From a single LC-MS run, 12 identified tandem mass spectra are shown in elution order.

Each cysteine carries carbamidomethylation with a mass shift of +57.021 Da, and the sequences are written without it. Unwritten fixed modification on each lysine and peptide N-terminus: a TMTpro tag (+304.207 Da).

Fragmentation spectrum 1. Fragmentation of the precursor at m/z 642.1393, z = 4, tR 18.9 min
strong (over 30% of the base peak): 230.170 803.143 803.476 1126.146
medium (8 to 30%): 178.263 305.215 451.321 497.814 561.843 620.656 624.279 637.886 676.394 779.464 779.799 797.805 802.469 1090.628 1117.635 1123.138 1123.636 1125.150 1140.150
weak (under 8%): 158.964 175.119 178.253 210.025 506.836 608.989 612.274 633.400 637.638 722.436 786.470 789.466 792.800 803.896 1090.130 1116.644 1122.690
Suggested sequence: GKAEQTQTTEKK (confidence 90%)
Assigned peaks: 305.215 intact tag, 451.321 y1, 497.814 b4^2, 506.836 y3^2, 561.843 b5^2, 637.638 precursor-18^4, 637.886 precursor-17^4, 676.394 b7^2, 722.436 y7^2, 786.470 y8^2, 1122.690 b5

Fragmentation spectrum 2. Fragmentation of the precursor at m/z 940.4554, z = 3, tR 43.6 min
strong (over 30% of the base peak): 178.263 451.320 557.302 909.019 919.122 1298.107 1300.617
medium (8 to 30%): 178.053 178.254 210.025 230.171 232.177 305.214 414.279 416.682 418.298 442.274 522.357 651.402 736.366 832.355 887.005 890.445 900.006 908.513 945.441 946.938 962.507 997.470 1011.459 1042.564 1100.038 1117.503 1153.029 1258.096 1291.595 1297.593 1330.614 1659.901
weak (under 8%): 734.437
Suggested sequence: HDCDLLREQYEEEM(ox)EAK (confidence 99%)
Assigned peaks: 305.214 intact tag, 414.279 a1, 416.682 b4^2, 442.274 b1, 451.320 y1, 522.357 y2, 557.302 b2, 651.402 y3, 734.437 y4-64, 736.366 b9^2, 832.355 b4, 919.122 precursor-64^3, 945.441 b5, 946.938 b12^2, 1011.459 b13^2, 1330.614 y8-18

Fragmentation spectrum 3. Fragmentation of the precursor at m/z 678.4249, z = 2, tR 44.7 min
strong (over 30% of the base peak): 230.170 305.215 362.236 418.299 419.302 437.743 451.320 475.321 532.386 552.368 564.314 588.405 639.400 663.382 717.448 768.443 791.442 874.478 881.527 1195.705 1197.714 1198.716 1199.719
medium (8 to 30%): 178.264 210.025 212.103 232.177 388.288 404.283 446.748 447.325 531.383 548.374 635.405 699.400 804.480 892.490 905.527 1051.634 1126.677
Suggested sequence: GILESTK (confidence 99%)
Assigned peaks: 305.215 intact tag, 362.236 b1, 447.325 a2, 451.320 y1, 475.321 b2, 552.368 y2, 588.405 b3, 639.400 y3, 717.448 b4, 768.443 y4, 804.480 b5, 881.527 y5, 905.527 b6

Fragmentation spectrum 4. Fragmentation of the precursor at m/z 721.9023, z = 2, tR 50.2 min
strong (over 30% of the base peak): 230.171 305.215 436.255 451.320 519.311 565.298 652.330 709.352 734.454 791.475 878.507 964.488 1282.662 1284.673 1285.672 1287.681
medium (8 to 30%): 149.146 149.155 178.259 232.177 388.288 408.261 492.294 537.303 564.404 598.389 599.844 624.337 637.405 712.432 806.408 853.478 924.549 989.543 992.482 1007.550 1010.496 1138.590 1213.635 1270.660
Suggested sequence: MESGPWK (confidence 99%)
Assigned peaks: 305.215 intact tag, 408.261 a1, 436.255 b1, 451.320 y1, 537.303 a2, 565.298 b2, 624.337 a3, 637.405 y2, 652.330 b3, 709.352 b4, 734.454 y3, 791.475 y4, 806.408 b5, 878.507 y5, 964.488 a6, 989.543 y6-18, 992.482 b6, 1007.550 y6

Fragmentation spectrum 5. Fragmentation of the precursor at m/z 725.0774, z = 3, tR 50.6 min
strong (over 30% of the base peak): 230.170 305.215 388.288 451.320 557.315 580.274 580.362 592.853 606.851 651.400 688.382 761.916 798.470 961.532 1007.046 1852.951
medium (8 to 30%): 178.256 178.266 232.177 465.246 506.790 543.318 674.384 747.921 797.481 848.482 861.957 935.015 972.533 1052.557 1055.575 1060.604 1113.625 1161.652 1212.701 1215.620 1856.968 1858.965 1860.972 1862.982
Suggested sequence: CDKTVYFAEK (confidence 99%)
Assigned peaks: 305.215 intact tag, 451.320 y1, 465.246 b1, 506.790 b3^2, 557.315 b4^2, 580.274 b2, 580.362 y2, 606.851 b5^2, 651.400 y3, 688.382 b6^2, 761.916 b7^2, 797.481 y8^2, 798.470 y4, 861.957 b9^2, 961.532 y5, 1060.604 y6, 1113.625 b4, 1161.652 y7, 1212.701 b5

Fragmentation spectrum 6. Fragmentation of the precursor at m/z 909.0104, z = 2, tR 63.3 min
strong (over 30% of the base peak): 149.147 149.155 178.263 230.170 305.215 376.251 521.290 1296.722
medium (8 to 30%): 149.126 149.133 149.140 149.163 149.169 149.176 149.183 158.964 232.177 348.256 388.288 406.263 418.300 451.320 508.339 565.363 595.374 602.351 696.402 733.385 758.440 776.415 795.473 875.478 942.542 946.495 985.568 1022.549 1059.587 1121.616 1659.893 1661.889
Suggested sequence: TDPGTVFVMNK (confidence 99%)
Assigned peaks: 305.215 intact tag, 406.263 b1, 451.320 y1, 521.290 b2, 565.363 y2, 696.402 y3, 776.415 b5, 795.473 y4, 875.478 b6, 942.542 y5, 1022.549 b7, 1121.616 b8, 1296.722 y9

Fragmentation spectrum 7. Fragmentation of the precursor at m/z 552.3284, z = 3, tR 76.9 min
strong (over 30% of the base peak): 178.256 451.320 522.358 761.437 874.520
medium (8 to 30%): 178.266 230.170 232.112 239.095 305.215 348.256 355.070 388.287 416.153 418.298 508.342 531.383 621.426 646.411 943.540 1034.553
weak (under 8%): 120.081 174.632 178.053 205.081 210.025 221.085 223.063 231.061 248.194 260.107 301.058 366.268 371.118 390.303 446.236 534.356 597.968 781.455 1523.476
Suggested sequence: ILDDICVAK (confidence 99%)
Assigned peaks: 231.061 internal-DD, 232.112 internal-CV-28, 260.107 internal-CV, 305.215 intact tag, 390.303 a1, 418.298 b1, 451.320 y1, 522.358 y2, 531.383 b2, 621.426 y3, 646.411 b3, 761.437 b4, 781.455 y4, 874.520 b5, 1034.553 b6

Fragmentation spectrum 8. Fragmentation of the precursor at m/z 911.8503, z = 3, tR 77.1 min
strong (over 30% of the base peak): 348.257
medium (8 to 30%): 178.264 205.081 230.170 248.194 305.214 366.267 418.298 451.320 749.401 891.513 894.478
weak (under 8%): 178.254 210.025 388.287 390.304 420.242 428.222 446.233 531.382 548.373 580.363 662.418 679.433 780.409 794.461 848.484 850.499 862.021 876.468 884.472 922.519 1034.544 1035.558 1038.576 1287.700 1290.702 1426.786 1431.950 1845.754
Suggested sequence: ILMADADGATKFPDVEK (confidence 99%)
Assigned peaks: 305.214 intact tag, 390.304 a1, 418.298 b1, 451.320 y1, 531.382 b2, 580.363 y2, 662.418 b3, 679.433 y3, 794.461 y4, 848.484 b5, 850.499 y10^2, 891.513 y5, 1034.544 b7, 1038.576 y6

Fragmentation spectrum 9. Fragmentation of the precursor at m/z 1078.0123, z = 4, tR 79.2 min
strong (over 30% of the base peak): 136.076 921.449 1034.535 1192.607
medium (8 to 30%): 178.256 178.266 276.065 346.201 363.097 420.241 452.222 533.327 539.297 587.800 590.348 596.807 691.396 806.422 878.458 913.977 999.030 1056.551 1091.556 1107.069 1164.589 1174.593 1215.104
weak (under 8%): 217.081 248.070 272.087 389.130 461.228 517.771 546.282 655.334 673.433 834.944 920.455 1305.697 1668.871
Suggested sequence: DLGTDDLGTYSCDVTDTDGIASSYLIDEEEM(ox)KR (confidence 90%)
Assigned peaks: 136.076 immonium Y, 217.081 internal-TD, 248.070 internal-SC, 276.065 internal-CD, 363.097 internal-SCD, 389.130 internal-GTDD, 420.241 b1, 533.327 b2, 590.348 b3, 691.396 b4, 806.422 b5, 921.449 b6, 1034.535 b7, 1091.556 b8, 1174.593 b9-18, 1192.607 b9, 1305.697 y8-64, 1668.871 y11-64

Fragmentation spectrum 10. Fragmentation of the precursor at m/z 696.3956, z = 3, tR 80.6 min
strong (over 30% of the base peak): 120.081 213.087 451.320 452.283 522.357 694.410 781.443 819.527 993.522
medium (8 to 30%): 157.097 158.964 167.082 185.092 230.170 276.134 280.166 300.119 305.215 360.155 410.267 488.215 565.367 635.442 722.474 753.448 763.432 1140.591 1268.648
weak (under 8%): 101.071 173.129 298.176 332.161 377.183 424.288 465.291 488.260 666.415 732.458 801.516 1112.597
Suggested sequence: FLESPDFQPSIAK (confidence 99%)
Assigned peaks: 101.071 immonium Q, 120.081 immonium F, 157.097 internal-SP-28, 167.082 internal-SP-18, 185.092 internal-SP, 213.087 internal-PD, 276.134 internal-FQ, 280.166 internal-PSI-18, 298.176 internal-PSI, 300.119 internal-SPD, 305.215 intact tag, 360.155 internal-PDF, 410.267 y5^2, 424.288 a1, 451.320 y1, 452.283 b1, 465.291 y6-18^2, 488.215 internal-PDFQ, 522.357 y2, 565.367 b2, 635.442 y3, 666.415 a3, 694.410 b3, 722.474 y4, 753.448 a4, 763.432 b4-18, 781.443 b4, 801.516 y5-18, 819.527 y5, 993.522 b6, 1112.597 a7, 1140.591 b7, 1268.648 b8

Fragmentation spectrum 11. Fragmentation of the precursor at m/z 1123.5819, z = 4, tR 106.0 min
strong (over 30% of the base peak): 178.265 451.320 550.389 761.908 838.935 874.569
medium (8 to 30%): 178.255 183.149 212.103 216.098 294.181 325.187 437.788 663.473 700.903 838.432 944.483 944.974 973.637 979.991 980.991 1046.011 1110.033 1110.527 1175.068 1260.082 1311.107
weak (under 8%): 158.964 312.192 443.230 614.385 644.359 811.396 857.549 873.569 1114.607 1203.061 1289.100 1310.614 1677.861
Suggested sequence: QTRPVQSWLCDPDAMEQGDTPLTMLQSQVPNIVK (confidence 90%)
Assigned peaks: 212.103 internal-PN, 216.098 internal-QS, 294.181 internal-TPL-18, 312.192 internal-TPL, 325.187 internal-PVQ, 437.788 y5^2, 443.230 internal-PLTM, 451.320 y1, 550.389 y2, 644.359 b8^2, 663.473 y3, 700.903 b9^2, 838.432 b11^2, 838.935 b11^2 M+1, 857.549 y5-17, 874.569 y5, 973.637 y6, 979.991 b14^2, 1110.033 b16^2, 1110.527 b16^2 M+1, 1260.082 b19^2, 1310.614 b20^2, 1311.107 b20^2 M+1

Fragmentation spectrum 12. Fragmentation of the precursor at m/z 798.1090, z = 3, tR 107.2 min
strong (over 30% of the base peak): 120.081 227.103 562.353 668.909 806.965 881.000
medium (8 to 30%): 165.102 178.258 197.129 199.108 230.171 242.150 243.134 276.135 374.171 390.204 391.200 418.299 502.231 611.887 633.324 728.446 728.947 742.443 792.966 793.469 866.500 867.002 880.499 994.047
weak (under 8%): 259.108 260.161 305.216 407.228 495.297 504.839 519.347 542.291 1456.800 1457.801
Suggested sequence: LTGKDVNFEFPEFQL (confidence 99%)
Assigned peaks: 120.081 immonium F, 199.108 internal-PE-28, 227.103 internal-PE, 242.150 y2-18, 243.134 y2-17, 260.161 y2, 276.135 internal-FQ, 305.216 intact tag, 374.171 internal-EFP, 390.204 y3-17, 407.228 y3, 418.299 b1, 502.231 internal-PEFQ, 504.839 b4^2, 519.347 b2, 562.353 b5^2, 611.887 b6^2, 633.324 y5, 668.909 b7^2, 742.443 b8^2, 806.965 b9^2, 880.499 b10^2, 881.000 b10^2 M+1

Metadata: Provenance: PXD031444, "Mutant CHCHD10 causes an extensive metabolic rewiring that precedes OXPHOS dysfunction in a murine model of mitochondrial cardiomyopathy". This one is from Mus musculus. The protein sample was treated with trypsin for digestion. The mass spectrometer used was Orbitrap Fusion Lumos, with HCD as the fragmentation method.